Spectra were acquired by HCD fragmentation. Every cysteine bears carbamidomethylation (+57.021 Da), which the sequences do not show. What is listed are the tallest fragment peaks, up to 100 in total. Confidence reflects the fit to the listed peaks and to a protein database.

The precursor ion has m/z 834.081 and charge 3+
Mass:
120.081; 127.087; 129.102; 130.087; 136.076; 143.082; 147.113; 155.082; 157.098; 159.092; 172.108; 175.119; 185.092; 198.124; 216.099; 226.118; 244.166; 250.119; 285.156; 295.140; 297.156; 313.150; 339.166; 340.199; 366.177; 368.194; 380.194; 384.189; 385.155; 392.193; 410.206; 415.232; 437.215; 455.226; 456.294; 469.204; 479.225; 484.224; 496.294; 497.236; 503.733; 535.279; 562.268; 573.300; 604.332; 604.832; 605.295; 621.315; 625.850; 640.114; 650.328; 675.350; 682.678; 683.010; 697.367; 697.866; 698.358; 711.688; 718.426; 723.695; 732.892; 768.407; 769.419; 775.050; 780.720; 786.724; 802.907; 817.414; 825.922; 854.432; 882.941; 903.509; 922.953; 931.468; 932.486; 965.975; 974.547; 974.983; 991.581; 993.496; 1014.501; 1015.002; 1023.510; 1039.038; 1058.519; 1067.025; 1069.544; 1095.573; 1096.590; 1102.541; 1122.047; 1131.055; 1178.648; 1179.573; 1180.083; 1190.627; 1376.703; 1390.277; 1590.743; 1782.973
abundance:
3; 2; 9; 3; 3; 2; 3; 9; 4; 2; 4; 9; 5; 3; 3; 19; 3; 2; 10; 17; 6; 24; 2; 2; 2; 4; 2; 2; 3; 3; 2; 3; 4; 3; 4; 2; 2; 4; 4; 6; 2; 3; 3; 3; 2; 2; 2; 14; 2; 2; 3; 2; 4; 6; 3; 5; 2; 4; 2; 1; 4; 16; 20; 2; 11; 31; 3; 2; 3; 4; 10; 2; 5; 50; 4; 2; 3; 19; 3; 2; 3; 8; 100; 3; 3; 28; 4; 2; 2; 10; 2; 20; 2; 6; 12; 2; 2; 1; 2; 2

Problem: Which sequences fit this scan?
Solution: AAPGASPSPGGDAAWSEAGPGPRPLAR
Confidence in the match: high
Not ruled out: none close

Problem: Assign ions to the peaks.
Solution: 127.087 (int PG-CO) | 143.082 (b2) | 155.082 (int PG) | 157.098 (int SP-CO) | 159.092 (immonium W) | 175.119 (y1) | 185.092 (int SP) | 216.099 (int GAS) | 226.118 (int APG) | 297.156 (b4) | 313.150 (int PGAS) | 339.166 (int PSPG) | 340.199 (a5) | 368.194 (b5) | 410.206 (int PGASP) | 437.215 (b6-H2O) | 455.226 (b6) | 456.294 (y4) | 469.204 (int PGGDAA) | 496.294 (y10^2+) | 497.236 (int PGASPS) | 604.332 (y12^2+) | 604.832 (y12^2+ iso1) | 697.367 (y13^2+) | 697.866 (y13^2+ iso1) | 732.892 (y14^2+) | 768.407 (y15^2+) | 786.724 (y25^3+) | 817.414 (y16-NH3^2+) | 825.922 (y16^2+) | 854.432 (y17^2+) | 882.941 (y18^2+) | 903.509 (y9-NH3) | 922.953 (y19-NH3^2+) | 931.468 (y19^2+) | 965.975 (y20-H2O^2+) | 974.547 (y10-NH3) | 974.983 (y20^2+) | 991.581 (y10) | 1014.501 (y21-H2O^2+) | 1015.002 (y21-NH3^2+) | 1023.510 (y21^2+) | 1058.519 (y22-NH3^2+) | 1067.025 (y22^2+) | 1102.541 (y23^2+) | 1122.047 (y24-H2O^2+) | 1131.055 (y24^2+) | 1179.573 (y25^2+) | 1180.083 (y25^2+ iso1) | 1190.627 (y12-NH3) | 1376.703 (y13-NH3)